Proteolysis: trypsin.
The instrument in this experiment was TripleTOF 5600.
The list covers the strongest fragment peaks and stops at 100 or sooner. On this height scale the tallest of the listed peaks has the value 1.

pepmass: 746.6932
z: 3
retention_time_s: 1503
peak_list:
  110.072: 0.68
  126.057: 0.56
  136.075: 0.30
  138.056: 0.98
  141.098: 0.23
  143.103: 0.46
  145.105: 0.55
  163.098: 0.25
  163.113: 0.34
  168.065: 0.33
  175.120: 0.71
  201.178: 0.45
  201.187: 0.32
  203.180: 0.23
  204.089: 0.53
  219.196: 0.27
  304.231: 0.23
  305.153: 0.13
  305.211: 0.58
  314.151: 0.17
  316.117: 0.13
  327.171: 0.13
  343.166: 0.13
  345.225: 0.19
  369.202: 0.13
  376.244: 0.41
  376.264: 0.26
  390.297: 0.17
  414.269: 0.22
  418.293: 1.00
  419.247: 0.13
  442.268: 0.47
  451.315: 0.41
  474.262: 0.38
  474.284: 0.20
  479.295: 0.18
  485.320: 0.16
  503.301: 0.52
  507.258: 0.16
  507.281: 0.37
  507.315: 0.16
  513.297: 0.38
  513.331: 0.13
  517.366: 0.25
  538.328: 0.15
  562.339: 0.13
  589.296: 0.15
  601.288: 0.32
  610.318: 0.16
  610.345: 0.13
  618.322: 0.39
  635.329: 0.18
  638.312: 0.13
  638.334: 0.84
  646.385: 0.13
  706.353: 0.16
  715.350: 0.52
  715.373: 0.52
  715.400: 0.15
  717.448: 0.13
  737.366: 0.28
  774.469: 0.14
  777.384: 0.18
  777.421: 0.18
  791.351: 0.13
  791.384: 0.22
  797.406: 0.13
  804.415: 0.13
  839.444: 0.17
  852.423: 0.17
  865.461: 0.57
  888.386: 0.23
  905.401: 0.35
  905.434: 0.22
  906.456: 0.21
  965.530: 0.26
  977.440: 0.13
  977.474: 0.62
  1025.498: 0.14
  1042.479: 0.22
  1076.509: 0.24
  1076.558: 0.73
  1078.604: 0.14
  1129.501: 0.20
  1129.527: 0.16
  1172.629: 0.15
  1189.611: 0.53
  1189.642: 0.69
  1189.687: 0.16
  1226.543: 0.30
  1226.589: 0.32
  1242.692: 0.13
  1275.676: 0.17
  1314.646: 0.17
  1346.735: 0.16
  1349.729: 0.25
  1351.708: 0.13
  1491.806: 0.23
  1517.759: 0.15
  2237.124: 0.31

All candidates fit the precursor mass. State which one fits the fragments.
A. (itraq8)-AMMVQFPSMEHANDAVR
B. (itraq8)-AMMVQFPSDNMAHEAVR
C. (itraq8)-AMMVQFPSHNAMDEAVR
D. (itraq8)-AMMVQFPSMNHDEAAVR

C, that is, (itraq8)-AMMVQFPSHNAMDEAVR.

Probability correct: 99%
Fragment matches:
b3 638.334
y1 175.120
imm H 110.072
intact tag 305.211
b5 865.461
b10-H2O^2+ 715.350
b1 376.244
y4 474.262
b2 507.281
y8 905.401
y11 1226.543
y8-NH3 888.386
y9 1042.479
y7 791.384
y10 1129.501
y3 345.225
a2 479.295
y5 589.296
a3 610.345
internal-DEA 316.117